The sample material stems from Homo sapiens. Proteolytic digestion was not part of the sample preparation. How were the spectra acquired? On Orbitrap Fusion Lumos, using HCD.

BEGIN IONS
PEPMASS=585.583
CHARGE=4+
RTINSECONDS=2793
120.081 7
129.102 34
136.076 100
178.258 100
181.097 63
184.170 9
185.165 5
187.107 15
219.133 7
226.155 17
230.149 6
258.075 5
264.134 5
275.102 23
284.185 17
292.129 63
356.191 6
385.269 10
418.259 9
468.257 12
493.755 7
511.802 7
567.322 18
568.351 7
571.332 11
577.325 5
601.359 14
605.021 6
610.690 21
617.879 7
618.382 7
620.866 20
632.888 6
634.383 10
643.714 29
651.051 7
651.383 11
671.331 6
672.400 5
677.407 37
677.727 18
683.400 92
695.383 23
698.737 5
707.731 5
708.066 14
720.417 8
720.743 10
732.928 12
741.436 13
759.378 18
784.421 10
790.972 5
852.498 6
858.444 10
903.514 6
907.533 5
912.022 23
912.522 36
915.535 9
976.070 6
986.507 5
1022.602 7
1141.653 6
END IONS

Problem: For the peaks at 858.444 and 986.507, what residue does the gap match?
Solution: Difference 128.063, in line with glutamine (Q) (residue mass 128.059).

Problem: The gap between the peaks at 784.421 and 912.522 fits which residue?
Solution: The separation is 128.101, consistent with lysine (K) at residue mass 128.095.

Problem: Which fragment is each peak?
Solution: 136.076 -> imm. Y, 219.133 -> y2, 226.155 -> internal-PK, 230.149 -> internal-TK, 264.134 -> a2, 275.102 -> b2-NH3, 292.129 -> b2, 356.191 -> y3, 468.257 -> internal-PKGGQ, 493.755 -> b9++, 511.802 -> y9-H2O++, 567.322 -> internal-PKGGQV, 571.332 -> y10++, 620.866 -> y11++, 651.051 -> y18+++, 651.383 -> y18+++ isotope, 671.331 -> y6, 677.407 -> y12++, 683.400 -> y19+++, 707.731 -> b19+++, 732.928 -> y13-NH3++, 741.436 -> y13++, 759.378 -> b7, 784.421 -> y7, 790.972 -> y14++, 858.444 -> b8, 903.514 -> y17-NH3++, 912.022 -> y17++, 912.522 -> y8, 976.070 -> y18++, 986.507 -> b9, 1022.602 -> y9-H2O, 1141.653 -> y10

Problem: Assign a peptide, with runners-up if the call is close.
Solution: YQPKGGQVQIVTKKIDLSHVT
Match probability: 99%

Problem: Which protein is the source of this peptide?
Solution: Microtubule-associated protein 2 (MAP2, P11137), residues 1685 to 1705.

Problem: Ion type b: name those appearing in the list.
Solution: b2, b7, b8, b9 and b19.

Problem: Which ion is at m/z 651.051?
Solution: mz=651.051; ion=y18+++; description=the last 18 residues (KGGQVQIVTKKIDLSHVT), charge 3+

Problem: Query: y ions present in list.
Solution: y2, y3, y6, y7, y8, y10, y11, y12, y13, y14, y17, y18 and y19.